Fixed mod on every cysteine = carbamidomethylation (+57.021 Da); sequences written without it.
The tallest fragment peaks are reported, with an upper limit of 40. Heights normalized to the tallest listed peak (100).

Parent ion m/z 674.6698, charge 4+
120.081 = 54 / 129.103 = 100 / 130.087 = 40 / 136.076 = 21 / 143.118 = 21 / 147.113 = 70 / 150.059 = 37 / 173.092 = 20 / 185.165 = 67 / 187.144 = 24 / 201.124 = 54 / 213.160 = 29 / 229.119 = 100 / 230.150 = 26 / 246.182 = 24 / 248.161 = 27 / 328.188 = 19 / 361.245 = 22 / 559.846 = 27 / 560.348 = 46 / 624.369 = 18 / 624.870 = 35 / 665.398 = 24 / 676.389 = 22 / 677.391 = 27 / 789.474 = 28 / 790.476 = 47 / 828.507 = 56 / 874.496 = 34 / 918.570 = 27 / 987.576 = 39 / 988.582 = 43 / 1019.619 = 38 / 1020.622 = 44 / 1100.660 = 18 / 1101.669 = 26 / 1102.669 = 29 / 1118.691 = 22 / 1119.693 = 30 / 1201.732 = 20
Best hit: IVFNRPFLVLIVKNSKHILFLGK (0.60)
Observed mass: 2694.650 Da
Assigned peaks: [(120.081, "immonium F"), (129.103, "y(1)-H2O"), (130.087, "y(1)-NH3"), (147.113, "y(1)"), (185.165, "a(2)"), (213.160, "b(2)"), (560.348, "y(5)-NH3"), (828.507, "y(21)³⁺"), (874.496, "b(7)"), (987.576, "b(8)"), (988.582, "b(8) iso1")]

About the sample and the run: For digestion, trypsin was used. Instrument for these spectra: Q Exactive HF-X.